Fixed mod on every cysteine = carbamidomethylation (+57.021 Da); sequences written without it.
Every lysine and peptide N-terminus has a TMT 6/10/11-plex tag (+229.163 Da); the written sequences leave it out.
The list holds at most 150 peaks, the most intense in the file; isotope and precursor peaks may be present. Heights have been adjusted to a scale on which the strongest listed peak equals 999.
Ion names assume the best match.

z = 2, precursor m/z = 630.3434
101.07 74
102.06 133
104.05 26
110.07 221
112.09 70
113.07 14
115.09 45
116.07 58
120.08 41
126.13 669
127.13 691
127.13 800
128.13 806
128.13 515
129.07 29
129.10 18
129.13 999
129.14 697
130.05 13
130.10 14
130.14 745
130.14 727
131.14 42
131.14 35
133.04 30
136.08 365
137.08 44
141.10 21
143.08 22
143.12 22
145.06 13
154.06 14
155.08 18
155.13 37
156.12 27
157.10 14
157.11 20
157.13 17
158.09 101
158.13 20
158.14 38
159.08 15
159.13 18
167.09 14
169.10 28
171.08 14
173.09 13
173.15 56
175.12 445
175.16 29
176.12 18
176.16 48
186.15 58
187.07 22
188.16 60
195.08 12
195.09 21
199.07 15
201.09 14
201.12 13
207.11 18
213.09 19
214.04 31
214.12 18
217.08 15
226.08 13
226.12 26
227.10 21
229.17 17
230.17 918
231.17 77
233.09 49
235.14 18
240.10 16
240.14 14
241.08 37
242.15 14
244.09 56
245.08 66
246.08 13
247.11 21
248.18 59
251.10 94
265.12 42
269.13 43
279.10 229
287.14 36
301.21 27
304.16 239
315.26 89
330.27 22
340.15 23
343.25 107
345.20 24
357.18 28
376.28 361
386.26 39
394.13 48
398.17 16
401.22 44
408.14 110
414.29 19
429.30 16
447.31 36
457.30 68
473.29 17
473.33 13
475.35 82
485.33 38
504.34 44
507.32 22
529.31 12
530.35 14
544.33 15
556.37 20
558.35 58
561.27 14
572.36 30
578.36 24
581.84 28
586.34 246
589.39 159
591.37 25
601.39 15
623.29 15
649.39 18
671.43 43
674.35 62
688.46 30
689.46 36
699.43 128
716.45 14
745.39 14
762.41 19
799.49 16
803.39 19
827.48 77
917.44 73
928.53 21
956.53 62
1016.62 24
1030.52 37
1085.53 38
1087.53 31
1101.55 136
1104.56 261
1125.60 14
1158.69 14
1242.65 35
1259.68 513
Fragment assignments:
101.07  imm Q
102.06  imm E
112.09  imm R-NH3
126.13  reporter ion
127.13  reporter ion
127.13  reporter ion
128.13  reporter ion
128.13  reporter ion
129.13  reporter ion
129.14  reporter ion
130.14  reporter ion
130.14  reporter ion
131.14  reporter ion
131.14  reporter ion
157.11  y1-H2O
158.09  y1-NH3
175.12  y1
176.12  y1 iso1
230.17  intact tag
231.17  intact tag iso1
287.14  y2-NH3
304.16  y2
315.26  a1
343.25  b1
357.18  internal-NEL
429.30  a2
457.30  b2
558.35  a3
561.27  y4
586.34  b3
671.43  a4
674.35  y5
699.43  b4
799.49  a5
803.39  y6
827.48  b5
917.44  y7
928.53  a6
956.53  b6
1259.68  precursor
Hits:
1. LNELQEER, 99%
Formula: C50[13C]4H91N14[15N]O19 | Calculated monoisotopic mass: 1258.6720 Da | Mass error: +0.2 ppm | Intensity explained: 69% | Bonds covered: 7 of 7 | Source protein: S phase cyclin A-associated protein in the endoplasmic reticulum (SCAPER, Q9BY12) | Location: 652-659 | Species: Homo sapiens | Stretches of unproven order: none

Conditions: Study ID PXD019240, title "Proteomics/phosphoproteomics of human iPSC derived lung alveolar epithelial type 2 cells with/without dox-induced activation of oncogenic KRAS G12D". Species of origin: Homo sapiens. Sample details: strain: iPSC line with NKX2-1 GFP and SFTPC tdTomato reporters; material: iPSC-derived alveolar epithelial type 2 cells; genotype: doxycycline-inducible KRAS G12D in AAVS1; extract: whole proteome; tmt mix: doxycycline vs vehicle. Enzyme: trypsin. MS instrument: Q Exactive HF-X. Processing: isotope clusters collapsed and converted to charge 1; other peaks left as measured.